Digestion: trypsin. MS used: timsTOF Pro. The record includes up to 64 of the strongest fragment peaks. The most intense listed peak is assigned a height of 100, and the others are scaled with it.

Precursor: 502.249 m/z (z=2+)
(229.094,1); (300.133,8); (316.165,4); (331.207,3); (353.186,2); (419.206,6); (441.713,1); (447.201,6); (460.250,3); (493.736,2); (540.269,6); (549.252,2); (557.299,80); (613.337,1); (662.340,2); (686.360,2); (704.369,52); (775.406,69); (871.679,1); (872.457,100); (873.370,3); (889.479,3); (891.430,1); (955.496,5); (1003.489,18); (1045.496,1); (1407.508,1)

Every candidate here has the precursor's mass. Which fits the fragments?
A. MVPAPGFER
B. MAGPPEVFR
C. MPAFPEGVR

(C)

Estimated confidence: secure, 99%
Peak identities: 300.13 -> b3, 316.17 -> internal PAF, 331.21 -> y3, 419.21 -> a4, 447.20 -> b4, 460.25 -> y4, 493.74 -> prec-NH3++, 540.27 -> y5-NH3, 557.30 -> y5, 686.36 -> y6-H2O, 704.37 -> y6, 775.41 -> y7, 872.46 -> y8